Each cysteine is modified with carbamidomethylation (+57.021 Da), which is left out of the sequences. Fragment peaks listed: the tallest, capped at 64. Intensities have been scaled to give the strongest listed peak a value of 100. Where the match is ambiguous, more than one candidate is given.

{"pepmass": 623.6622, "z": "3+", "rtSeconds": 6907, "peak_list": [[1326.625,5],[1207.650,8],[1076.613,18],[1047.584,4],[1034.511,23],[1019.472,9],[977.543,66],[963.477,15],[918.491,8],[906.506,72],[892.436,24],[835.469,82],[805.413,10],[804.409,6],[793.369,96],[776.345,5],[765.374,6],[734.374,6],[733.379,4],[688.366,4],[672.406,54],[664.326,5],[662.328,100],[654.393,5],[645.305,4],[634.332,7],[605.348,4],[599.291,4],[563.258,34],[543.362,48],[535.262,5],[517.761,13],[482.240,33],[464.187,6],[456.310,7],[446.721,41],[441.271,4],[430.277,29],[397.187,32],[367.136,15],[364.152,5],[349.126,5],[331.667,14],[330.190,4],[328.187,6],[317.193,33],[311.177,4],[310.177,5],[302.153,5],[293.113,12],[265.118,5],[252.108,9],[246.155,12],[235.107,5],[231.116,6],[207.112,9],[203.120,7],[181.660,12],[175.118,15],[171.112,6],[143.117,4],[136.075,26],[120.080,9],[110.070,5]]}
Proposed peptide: HNDPVVMVAAYELLAAR, 99%
Mods: none
Molecular formula: C83H133N23O24S
Precursor mass error: +1.8 ppm
Bond coverage: 15 of 16
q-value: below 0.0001
Source protein: 4-hydroxy-3-methylbut-2-en-1-yl diphosphate synthase (flavodoxin) (ispG, P9WKG3)
Species: Mycobacterium tuberculosis
Residues whose order the peaks leave open: H1-N2
Peaks accounted for: [(110.070, "Imm-H"), (136.075, "Imm-Y"), (143.117, "internal-VA-CO"), (171.112, "internal-VA"), (175.118, "y1"), (203.120, "internal-VM-CO"), (207.112, "internal-AY-CO"), (231.116, "internal-VM"), (235.107, "internal-AY"), (246.155, "y2"), (252.108, "b2"), (265.118, "internal-YE-CO"), (293.113, "internal-YE"), (302.153, "internal-MVA"), (317.193, "y3"), (331.667, "b6^2+"), (349.126, "b3-H2O"), (364.152, "internal-AYE"), (367.136, "b3"), (397.187, "b7^2+"), (430.277, "y4"), (446.721, "b8^2+"), (464.187, "b4"), (482.240, "b9^2+"), (517.761, "b10^2+"), (535.262, "a5"), (543.362, "y5"), (563.258, "b5"), (599.291, "b11^2+"), (634.332, "a6"), (645.305, "b6-NH3"), (654.393, "y6-H2O"), (662.328, "b6"), (672.406, "y6"), (765.374, "a7"), (776.345, "b7-NH3"), (793.369, "b7"), (835.469, "y7"), (892.436, "b8"), (906.506, "y8"), (963.477, "b9"), (977.543, "y9"), (1034.511, "b10"), (1076.613, "y10"), (1207.650, "y11"), (1326.625, "b12")]

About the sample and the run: Origin (species): Mycobacterium tuberculosis H37Rv. Digestion enzyme: trypsin. Source instrument: Orbitrap Eclipse.